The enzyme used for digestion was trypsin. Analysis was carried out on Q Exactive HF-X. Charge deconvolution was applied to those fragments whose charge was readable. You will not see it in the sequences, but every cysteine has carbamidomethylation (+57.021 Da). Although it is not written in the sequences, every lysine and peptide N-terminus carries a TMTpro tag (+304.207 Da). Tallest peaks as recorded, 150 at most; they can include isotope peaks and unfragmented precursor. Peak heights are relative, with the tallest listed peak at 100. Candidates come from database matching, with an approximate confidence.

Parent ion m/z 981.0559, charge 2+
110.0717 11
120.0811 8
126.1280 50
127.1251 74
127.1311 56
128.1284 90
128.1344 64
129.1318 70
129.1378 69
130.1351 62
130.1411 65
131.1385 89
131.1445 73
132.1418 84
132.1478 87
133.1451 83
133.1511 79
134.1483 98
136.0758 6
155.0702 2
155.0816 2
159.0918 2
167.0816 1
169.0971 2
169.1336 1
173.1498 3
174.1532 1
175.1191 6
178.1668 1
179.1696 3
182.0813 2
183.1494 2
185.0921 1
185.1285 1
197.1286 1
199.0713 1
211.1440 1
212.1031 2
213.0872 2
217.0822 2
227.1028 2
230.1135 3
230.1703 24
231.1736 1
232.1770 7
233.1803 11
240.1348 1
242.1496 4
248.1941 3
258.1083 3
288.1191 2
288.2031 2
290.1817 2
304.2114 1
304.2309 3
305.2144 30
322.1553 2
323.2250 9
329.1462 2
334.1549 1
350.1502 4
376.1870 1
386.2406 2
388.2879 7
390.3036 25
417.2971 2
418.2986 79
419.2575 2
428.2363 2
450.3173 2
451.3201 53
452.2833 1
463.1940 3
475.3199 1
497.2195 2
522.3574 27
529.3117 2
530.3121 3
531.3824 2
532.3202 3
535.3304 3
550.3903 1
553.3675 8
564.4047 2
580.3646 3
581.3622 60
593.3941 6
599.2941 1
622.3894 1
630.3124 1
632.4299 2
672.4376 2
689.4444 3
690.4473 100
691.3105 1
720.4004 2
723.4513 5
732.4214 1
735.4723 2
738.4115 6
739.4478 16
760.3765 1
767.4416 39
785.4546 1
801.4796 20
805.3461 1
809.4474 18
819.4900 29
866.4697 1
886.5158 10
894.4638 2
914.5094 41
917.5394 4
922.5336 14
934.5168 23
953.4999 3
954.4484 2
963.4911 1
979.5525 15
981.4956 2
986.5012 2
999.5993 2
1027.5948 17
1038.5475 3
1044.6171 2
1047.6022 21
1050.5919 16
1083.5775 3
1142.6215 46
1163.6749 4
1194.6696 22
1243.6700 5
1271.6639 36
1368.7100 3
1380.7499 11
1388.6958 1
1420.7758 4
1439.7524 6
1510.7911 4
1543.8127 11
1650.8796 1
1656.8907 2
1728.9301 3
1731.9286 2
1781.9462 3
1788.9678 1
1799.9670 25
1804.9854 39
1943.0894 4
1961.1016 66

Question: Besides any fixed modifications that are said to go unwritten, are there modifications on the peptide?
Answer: Negative.

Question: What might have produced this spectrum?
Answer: LYWFLDEPAAK
Confidence in the match: very high, 99%

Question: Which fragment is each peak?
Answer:
ion	m/z
imm F	120.08
reporter ion	126.13
reporter ion	127.13
reporter ion	127.13
reporter ion	128.13
reporter ion	128.13
reporter ion	129.13
reporter ion	129.14
reporter ion	130.14
reporter ion	130.14
reporter ion	131.14
reporter ion	131.14
reporter ion	132.14
reporter ion	132.15
reporter ion	133.15
reporter ion	133.15
reporter ion	134.15
imm Y	136.08
imm W	159.09
internal PA	169.10
internal EP	227.10
internal PAA	240.13
tag ion	305.21
internal YW-CO	322.16
internal WF	334.15
internal YW	350.15
internal FLD	376.19
a1	390.30
b1	418.30
y1	451.32
internal YWF	497.22
y2	522.36
a2	553.37
b2	581.36
y3	593.39
y4-H2O	672.44
y4	690.45
a3	739.45
b3	767.44
y5-H2O	801.48
y5	819.49
a4	886.52
b4	914.51
y6	934.52
a5	999.60
b5	1027.59
y7	1047.60
b6	1142.62
y8	1194.67
a7	1243.67
b7	1271.66
b8	1368.71
y9	1380.75
b9	1439.75
b10	1510.79
y10	1543.81
precursor	1961.10

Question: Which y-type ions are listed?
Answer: y1, y2, y3, y4, y5, y6, y7, y8, y9 and y10.

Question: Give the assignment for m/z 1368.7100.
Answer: m/z 1368.7100, ion b8, the first 8 residues (LYWFLDEP), charge 1+.

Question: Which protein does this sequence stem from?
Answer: 6-phosphogluconolactonase (PGLS, A0A9F2R9J6), residues 241 to 251.